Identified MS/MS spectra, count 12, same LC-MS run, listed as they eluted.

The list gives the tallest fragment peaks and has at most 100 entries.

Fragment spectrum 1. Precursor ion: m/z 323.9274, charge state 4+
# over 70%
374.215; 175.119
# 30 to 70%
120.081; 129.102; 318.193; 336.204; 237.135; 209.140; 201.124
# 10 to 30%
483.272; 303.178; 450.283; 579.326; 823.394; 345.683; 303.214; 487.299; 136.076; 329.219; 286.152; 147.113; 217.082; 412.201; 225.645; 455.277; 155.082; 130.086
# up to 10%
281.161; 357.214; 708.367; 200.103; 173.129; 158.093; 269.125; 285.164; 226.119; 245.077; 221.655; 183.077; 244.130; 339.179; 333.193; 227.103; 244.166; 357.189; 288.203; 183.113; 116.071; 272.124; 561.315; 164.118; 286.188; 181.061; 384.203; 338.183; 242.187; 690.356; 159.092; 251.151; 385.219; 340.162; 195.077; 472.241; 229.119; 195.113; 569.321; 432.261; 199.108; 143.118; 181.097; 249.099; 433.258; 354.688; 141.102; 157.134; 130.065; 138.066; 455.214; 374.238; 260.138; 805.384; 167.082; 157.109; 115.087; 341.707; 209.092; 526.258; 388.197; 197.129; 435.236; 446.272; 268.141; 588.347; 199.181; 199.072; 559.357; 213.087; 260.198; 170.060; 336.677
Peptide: LKDIDEEFKR
Match confidence: 99%
Lower-ranked matches: nothing close
Formula: C57H93N15O19
Fragment matches: 175.119 (y1), 303.214 (y2), 450.283 (y3), 225.645 (y3²⁺), 579.326 (y4), 708.367 (y5), 354.688 (y5²⁺), 823.394 (y6), 412.201 (y6²⁺), 526.258 (y8²⁺), 242.187 (b2), 357.214 (b3), 157.109 (y1-H2O), 158.093 (y1-NH3), 286.188 (y2-NH3), 433.258 (y3-NH3), 561.315 (y4-H2O), 281.161 (y4-H2O²⁺), 690.356 (y5-H2O), 345.683 (y5-H2O²⁺), 805.384 (y6-H2O), 329.219 (a3), 472.241 (int(KDID)), 120.081 (imm. F)

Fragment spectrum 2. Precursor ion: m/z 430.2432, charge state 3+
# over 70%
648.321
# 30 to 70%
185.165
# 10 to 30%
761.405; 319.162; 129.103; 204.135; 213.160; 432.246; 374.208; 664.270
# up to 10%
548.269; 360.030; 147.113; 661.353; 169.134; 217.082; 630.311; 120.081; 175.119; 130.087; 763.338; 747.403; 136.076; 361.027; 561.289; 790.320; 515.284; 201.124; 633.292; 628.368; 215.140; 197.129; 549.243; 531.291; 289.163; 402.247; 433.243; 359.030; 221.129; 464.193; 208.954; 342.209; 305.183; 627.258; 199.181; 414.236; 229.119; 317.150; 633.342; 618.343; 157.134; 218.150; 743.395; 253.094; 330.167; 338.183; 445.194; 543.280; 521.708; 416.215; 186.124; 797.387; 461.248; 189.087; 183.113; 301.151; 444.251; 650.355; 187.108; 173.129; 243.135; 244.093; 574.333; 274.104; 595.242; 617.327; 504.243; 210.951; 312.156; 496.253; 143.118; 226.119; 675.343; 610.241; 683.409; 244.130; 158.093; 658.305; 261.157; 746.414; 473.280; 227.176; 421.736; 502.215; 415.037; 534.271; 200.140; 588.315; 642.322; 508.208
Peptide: LKDSALLDQSAK
Match confidence: 90%
Lower-ranked matches: nothing close
Formula: C55H97N15O20
Fragment matches: 147.113 (y1), 218.150 (y2), 305.183 (y3), 433.243 (y4), 548.269 (y5), 661.353 (y6), 588.315 (y11²⁺), 444.251 (b4), 515.284 (b5), 628.368 (b6), 129.103 (y1-H2O), 130.087 (y1-NH3), 200.140 (y2-H2O), 201.124 (y2-NH3), 416.215 (y4-NH3), 414.236 (y8-H2O²⁺)

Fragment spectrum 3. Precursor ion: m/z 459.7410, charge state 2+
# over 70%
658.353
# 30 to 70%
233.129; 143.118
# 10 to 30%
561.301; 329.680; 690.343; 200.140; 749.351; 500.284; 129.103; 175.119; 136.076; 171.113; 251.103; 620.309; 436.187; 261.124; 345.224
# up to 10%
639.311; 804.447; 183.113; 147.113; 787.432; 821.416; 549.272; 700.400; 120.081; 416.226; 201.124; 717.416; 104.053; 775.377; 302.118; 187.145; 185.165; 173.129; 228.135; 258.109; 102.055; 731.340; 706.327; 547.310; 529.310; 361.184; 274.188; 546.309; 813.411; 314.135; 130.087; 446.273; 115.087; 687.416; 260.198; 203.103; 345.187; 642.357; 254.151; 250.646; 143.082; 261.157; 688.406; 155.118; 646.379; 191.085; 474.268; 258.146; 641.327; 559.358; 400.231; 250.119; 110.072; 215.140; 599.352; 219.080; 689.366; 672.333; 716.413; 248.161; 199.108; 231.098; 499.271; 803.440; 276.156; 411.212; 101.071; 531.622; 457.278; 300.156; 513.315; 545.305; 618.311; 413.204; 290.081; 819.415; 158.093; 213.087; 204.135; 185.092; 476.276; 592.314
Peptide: MSTVPEVR
Match confidence: 90%
Lower-ranked matches: nothing close
Formula: C38H67N11O13S
Fragment matches: 175.119 (y1), 274.188 (y2), 500.284 (y4), 250.646 (y4²⁺), 599.352 (y5), 700.400 (y6), 787.432 (y7), 219.080 (b2), 158.093 (y1-NH3), 302.118 (b3-H2O), 191.085 (a2), 102.055 (imm. E), 104.053 (imm. M)
Looks chimeric with: AADMLSGPR/2 at m/z 459.23, with 143.082 (b2), 258.109 (b3), 416.226 (y4), 529.310 (y5), 775.377 (y7)

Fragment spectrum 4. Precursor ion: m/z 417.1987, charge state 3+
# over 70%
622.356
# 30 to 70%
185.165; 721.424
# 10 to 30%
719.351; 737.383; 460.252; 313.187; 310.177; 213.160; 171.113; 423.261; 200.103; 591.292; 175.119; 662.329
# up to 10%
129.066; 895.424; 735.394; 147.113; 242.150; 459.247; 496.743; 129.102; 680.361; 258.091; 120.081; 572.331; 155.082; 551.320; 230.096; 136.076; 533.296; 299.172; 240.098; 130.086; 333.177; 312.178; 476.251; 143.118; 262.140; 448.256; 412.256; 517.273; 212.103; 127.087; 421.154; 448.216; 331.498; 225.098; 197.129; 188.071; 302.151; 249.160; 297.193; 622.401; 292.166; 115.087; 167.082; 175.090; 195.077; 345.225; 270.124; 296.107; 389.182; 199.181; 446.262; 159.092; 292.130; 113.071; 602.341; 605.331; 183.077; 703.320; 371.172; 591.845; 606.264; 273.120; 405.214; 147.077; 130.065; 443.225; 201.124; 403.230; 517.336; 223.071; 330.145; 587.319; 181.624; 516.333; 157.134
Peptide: EQPC(+57.02)YIFHR
Match confidence: 90%
Lower-ranked matches: nothing close
Formula: C56H80N16O15S
Fragment matches: 175.119 (y1), 312.178 (y2), 459.247 (y3), 572.331 (y4), 735.394 (y5), 895.424 (y6), 448.216 (y6²⁺), 496.743 (y7²⁺), 331.498 (y7³⁺), 240.098 (b2-H2O), 120.081 (imm. F), 136.076 (imm. Y)
Looks chimeric with: LVAQLYK/2 at m/z 417.76, with 147.113 (y1), 213.160 (b2), 310.177 (y2), 412.256 (b4), 423.261 (y3), 551.320 (y4), 622.356 (y5), 721.424 (y6)

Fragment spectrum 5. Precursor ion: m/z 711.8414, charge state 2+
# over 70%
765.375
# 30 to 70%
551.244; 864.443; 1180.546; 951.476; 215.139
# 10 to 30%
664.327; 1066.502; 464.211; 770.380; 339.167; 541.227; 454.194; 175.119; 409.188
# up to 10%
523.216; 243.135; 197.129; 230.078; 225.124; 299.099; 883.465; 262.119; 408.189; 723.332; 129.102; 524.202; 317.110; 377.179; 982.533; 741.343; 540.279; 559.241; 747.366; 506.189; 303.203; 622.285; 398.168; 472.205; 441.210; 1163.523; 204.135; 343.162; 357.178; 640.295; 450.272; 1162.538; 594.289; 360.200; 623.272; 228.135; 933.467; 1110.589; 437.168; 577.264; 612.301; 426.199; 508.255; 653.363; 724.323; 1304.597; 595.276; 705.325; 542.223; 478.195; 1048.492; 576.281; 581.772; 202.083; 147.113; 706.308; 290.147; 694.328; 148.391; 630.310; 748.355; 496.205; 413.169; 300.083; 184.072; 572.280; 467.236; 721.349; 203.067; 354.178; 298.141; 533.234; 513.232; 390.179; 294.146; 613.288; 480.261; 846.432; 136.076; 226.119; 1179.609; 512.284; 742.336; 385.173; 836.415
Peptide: ELNDSVTLSSSDR
Match confidence: 99%
Lower-ranked matches: nothing close
Formula: C56H95N17O26
Fragment matches: 175.119 (y1), 290.147 (y2), 377.179 (y3), 464.211 (y4), 551.244 (y5), 664.327 (y6), 765.375 (y7), 864.443 (y8), 951.476 (y9), 1066.502 (y10), 1180.546 (y11), 243.135 (b2), 357.178 (b3), 472.205 (b4), 559.241 (b5), 533.234 (y5-H2O), 747.366 (y7-H2O), 748.355 (y7-NH3), 846.432 (y8-H2O), 933.467 (y9-H2O), 467.236 (y9-H2O²⁺), 1048.492 (y10-H2O), 1162.538 (y11-H2O), 1163.523 (y11-NH3), 581.772 (y11-H2O²⁺), 225.124 (b2-H2O), 339.167 (b3-H2O), 454.194 (b4-H2O), 541.227 (b5-H2O), 640.295 (b6-H2O), 741.343 (b7-H2O), 215.139 (a2), 202.083 (int(ND-CO)), 203.067 (int(DS)), 228.135 (int(LN)), 230.078 (int(ND)), 299.099 (int(NDS-H2O)), 317.110 (int(NDS)), 343.162 (int(LND))
Looks chimeric with: SPQQVLPTPDGQR/2 at m/z 711.87, with 360.200 (y3), 441.210 (b4), 540.279 (b5), 572.280 (y5), 653.363 (b6), 770.380 (y7), 883.465 (y8), 982.533 (y9), 1110.589 (y10)

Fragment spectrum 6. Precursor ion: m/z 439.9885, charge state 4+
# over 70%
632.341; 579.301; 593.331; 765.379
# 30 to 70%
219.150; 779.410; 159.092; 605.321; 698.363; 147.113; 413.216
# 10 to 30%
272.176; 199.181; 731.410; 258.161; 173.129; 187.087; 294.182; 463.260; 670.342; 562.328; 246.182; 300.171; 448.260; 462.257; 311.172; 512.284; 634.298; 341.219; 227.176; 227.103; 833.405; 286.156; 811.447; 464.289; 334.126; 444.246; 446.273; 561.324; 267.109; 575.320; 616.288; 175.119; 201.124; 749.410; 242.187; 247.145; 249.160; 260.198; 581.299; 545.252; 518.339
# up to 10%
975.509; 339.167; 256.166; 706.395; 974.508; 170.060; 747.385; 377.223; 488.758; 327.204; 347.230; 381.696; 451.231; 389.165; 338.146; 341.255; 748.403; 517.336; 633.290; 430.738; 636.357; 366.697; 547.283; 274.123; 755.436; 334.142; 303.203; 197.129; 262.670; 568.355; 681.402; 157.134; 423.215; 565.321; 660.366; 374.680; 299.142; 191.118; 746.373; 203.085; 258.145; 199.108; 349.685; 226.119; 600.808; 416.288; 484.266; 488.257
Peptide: LSLKDPEYIWVHEK
Match confidence: 99%
Lower-ranked matches: nothing close
Formula: C83H125N19O23
Fragment matches: 147.113 (y1), 413.216 (y3), 512.284 (y4), 698.363 (y5), 349.685 (y5²⁺), 811.447 (y6), 974.508 (y7), 600.808 (y9²⁺), 201.124 (b2), 258.145 (y2-H2O), 173.129 (a2), 159.092 (imm. W), 975.509 (y7 iso1)
Looks chimeric with: LKVPEWVDTVK/3 at m/z 438.59, with 242.187 (b2), 246.182 (y2), 341.255 (b3), 347.230 (y3), 462.257 (y4), 561.324 (y5)

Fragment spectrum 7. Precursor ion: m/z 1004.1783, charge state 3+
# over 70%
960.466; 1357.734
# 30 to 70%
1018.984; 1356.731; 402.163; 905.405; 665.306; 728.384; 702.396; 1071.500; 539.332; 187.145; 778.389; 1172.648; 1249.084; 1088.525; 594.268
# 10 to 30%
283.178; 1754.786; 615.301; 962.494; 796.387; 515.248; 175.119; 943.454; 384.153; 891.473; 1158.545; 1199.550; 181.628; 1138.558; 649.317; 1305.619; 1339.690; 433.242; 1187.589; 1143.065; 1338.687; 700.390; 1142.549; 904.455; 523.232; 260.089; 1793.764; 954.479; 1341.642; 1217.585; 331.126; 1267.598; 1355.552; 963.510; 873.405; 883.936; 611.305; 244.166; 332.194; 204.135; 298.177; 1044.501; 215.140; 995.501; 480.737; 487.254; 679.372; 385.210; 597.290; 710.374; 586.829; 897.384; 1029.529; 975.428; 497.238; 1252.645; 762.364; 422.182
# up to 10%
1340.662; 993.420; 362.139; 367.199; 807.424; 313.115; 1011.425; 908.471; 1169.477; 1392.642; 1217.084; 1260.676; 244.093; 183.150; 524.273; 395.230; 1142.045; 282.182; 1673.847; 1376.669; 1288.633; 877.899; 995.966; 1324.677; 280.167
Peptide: LGLESDIPEPSISPVTSTVQPTSTSDQPK
Match confidence: 90%
Lower-ranked matches: nothing close
Formula: C129H212N32O50
Fragment matches: 244.166 (y2), 487.254 (y4), 762.364 (y7), 960.466 (y9), 480.737 (y9²⁺), 1088.525 (y10), 1187.589 (y11), 1288.633 (y12), 615.301 (b6), 728.384 (b7), 954.479 (b9), 1138.558 (b11), 1338.687 (b13), 1071.500 (y10-NH3), 395.230 (b4-H2O), 597.290 (b6-H2O), 710.374 (b7-H2O), 807.424 (b8-H2O), 700.390 (a7), 280.167 (int(PSI-H2O)), 298.177 (int(PSI)), 385.210 (int(PSIS)), 524.273 (int(PEPSI)), 611.305 (int(PEPSIS)), 1339.690 (b13 iso1)
Looks chimeric with: SGDAAIVDM(+15.99)VPGKPMC(+57.02)VESFSDYPPLGR/3 at m/z 1004.47, with 175.119 (y1), 260.089 (b3), 331.126 (b4), 402.163 (b5), 515.248 (b6), 539.332 (y5), 702.396 (y6), 904.455 (y8), 1267.598 (y11), 1754.786 (y15)

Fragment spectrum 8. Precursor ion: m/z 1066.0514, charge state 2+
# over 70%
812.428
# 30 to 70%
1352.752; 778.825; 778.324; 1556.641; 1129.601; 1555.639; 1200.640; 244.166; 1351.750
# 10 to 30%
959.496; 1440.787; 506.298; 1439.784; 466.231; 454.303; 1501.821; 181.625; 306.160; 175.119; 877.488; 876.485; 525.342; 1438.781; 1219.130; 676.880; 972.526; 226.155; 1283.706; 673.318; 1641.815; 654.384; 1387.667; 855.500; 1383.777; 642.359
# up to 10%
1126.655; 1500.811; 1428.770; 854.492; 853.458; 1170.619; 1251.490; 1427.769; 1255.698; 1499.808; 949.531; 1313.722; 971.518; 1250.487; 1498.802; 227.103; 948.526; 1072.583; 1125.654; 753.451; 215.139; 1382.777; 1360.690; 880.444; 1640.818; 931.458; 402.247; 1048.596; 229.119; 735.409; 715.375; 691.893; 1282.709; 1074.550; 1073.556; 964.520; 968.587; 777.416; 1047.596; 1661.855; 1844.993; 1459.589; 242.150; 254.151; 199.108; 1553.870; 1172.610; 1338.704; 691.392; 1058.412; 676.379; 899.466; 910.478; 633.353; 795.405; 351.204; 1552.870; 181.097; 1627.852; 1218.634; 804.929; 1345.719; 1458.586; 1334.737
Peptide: TLMSAEANLAGLFPPSEVQR
Match confidence: 99%
Lower-ranked matches: nothing close
Formula: C93H151N25O30S
Fragment matches: 175.119 (y1), 402.247 (y3), 715.375 (y6), 812.428 (y7), 959.496 (y8), 1072.583 (y9), 1129.601 (y10), 1200.640 (y11), 1313.722 (y12), 1427.769 (y13), 1498.802 (y14), 1627.852 (y15), 215.139 (b2), 931.458 (b9), 1172.610 (b12), 795.405 (y7-NH3), 242.150 (int(LAG)), 1428.770 (y13 iso1), 1499.808 (y14 iso1), 1500.811 (y14 iso2)
Looks chimeric with: KYTLPPGVDPTLVSSSLSPEGTLTVEAPLPK/3 at m/z 1065.25, with 244.166 (y2), 454.303 (y4), 506.298 (b4), 525.342 (y5), 654.384 (y6), 753.451 (y7), 971.518 (b9), 1125.654 (y11), 1282.709 (b12), 1351.750 (y13), 1438.781 (y14)

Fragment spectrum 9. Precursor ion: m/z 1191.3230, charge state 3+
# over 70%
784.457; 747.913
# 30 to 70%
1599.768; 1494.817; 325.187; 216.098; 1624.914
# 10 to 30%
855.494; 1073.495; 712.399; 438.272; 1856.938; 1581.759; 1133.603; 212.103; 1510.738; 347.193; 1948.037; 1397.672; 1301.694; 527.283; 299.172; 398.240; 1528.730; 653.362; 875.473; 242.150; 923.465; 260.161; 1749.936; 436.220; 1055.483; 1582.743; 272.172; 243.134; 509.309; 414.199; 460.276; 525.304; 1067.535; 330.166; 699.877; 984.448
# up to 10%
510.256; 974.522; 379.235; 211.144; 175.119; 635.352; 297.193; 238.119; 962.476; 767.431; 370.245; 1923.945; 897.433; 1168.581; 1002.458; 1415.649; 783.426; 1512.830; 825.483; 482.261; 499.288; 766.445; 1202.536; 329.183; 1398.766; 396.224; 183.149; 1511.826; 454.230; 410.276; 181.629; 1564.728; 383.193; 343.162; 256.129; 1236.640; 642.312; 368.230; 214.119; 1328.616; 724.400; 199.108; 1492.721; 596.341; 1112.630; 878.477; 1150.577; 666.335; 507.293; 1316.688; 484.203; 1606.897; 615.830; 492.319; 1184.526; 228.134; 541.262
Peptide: LSGPC(+57.02)PTPLPLPAPLIPTPSAPPSTSSLLPLTEPR
Match confidence: 90%
Lower-ranked matches: nothing close
Formula: C163H267N39O48S
Fragment matches: 175.119 (y1), 272.172 (y2), 712.399 (y6), 825.483 (y7), 1112.630 (y10), 1494.817 (y14), 747.913 (y14²⁺), 783.426 (y15²⁺), 1749.936 (y17), 875.473 (y17²⁺), 1948.037 (y19), 974.522 (y19²⁺), 923.465 (b9), 1133.603 (b11), 1301.694 (b13), 1511.826 (b15), 1624.914 (b16), 299.172 (y5-H2O²⁺), 1606.897 (b16-H2O), 238.119 (int(PSA-H2O)), 256.129 (int(PSA)), 379.235 (int(PLPA)), 383.193 (int(PTPS)), 454.230 (int(PTPSA)), 492.319 (int(PAPLI)), 1512.830 (b15 iso1)
Looks chimeric with: ALNVEPDGTGLTC(+57.02)SLAPNIISQL/2 at m/z 1192.12, with 260.161 (y2), 347.193 (y3), 398.240 (b4), 460.276 (y4), 527.283 (b5), 784.457 (y7), 855.494 (y8), 897.433 (b9), 1067.535 (b11), 1168.581 (b12), 1316.688 (y12), 1328.616 (b13), 1415.649 (b14), 1528.730 (b15), 1599.768 (b16), 1856.938 (y18), 1923.945 (b19)

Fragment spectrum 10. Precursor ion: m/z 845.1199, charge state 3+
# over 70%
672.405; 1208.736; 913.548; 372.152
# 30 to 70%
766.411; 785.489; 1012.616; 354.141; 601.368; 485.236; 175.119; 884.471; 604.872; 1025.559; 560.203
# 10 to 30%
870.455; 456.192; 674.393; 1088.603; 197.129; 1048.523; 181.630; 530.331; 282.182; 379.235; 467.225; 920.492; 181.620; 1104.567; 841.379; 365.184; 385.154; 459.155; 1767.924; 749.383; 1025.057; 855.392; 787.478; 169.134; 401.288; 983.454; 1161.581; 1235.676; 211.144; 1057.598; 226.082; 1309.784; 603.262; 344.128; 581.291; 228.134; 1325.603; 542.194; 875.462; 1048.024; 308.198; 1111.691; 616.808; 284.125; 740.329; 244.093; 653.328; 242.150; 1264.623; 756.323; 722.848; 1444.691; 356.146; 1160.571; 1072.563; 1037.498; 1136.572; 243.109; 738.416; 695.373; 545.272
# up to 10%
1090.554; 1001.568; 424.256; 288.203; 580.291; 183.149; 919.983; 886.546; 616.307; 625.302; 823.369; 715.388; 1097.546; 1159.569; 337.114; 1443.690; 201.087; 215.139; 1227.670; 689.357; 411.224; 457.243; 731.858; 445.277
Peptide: ENQLPLAPMDDTPVVQIAAEILR
Match confidence: 99%
Lower-ranked matches: nothing close
Formula: C111H185N29O36S
Fragment matches: 175.119 (y1), 288.203 (y2), 401.288 (y3), 530.331 (y4), 601.368 (y5), 672.405 (y6), 785.489 (y7), 913.548 (y8), 1012.616 (y9), 1111.691 (y10), 1208.736 (y11), 604.872 (y11²⁺), 1309.784 (y12), 1767.924 (y16), 884.471 (y16²⁺), 919.983 (y17²⁺), 1025.057 (y19²⁺), 244.093 (b2), 372.152 (b3), 485.236 (b4), 695.373 (b6), 766.411 (b7), 1325.603 (b12), 875.462 (y16-H2O²⁺), 226.082 (b2-H2O), 354.141 (b3-H2O), 467.225 (b4-H2O), 749.383 (b7-NH3), 457.243 (a4), 738.416 (a7), 169.134 (int(PV-CO)), 183.149 (int(LP-CO)), 197.129 (int(PV)), 201.087 (int(AE)), 211.144 (int(LP)), 228.134 (int(VQ)), 242.150 (int(QL)), 243.109 (int(NQ)), 282.182 (int(PLA)), 344.128 (int(PMD)), 379.235 (int(PLAP)), 424.256 (int(PVVQ)), 459.155 (int(PMDD)), 560.203 (int(PMDDT)), 625.302 (int(PLAPMD)), 920.492 (y17²⁺ iso1), 1025.559 (y19²⁺ iso1)

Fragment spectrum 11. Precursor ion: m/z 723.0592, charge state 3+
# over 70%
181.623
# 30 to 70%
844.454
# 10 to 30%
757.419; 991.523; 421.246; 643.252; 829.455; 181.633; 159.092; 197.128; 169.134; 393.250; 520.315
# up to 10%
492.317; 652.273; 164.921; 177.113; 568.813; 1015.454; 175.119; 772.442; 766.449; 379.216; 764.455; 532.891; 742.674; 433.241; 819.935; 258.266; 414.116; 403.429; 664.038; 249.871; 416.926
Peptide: (-17.03)-QIPVVGSVLNWFSPVQASQK
Match confidence: 90%
Lower-ranked matches: nothing close
Formula: C101H155N25O28
Fragment matches: 433.241 (y4), 757.419 (y7), 379.216 (y7²⁺), 844.454 (y8), 991.523 (y9), 421.246 (b4), 520.315 (b5), 197.128 (a2), 393.250 (a4), 492.317 (a5), 159.092 (imm. W)

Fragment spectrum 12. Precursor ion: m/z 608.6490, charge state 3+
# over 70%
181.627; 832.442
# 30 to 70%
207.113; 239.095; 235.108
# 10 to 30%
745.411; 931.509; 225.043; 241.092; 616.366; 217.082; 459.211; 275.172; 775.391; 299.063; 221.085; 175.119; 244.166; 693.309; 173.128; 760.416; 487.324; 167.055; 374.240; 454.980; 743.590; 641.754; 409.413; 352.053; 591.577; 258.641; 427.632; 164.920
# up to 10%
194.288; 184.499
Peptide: AYLESEVTVSEELVQK
Match confidence: 99%
Lower-ranked matches: nothing close
Formula: C80H130N18O30
Fragment matches: 275.172 (y2), 374.240 (y3), 487.324 (y4), 244.166 (y4²⁺), 616.366 (y5), 745.411 (y6), 832.442 (y7), 931.509 (y8), 235.108 (b2), 693.309 (b6), 207.113 (a2), 217.082 (int(ES)), 459.211 (int(LESE))

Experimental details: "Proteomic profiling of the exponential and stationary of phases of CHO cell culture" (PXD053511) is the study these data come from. The origin of the sample is Cricetulus griseus. Recorded for this sample: strain: CHO-K1GS (non-antibody producing); material: cell pellet; medium: CD FortiCHO with 4 mM L-glutamine; treatment: cycloheximide before harvest; dose: 100 µg/ml for 5 min; time: 96 h (exponential phase). The peptides result from digestion with trypsin. Run on Orbitrap Eclipse, fragmented with HCD.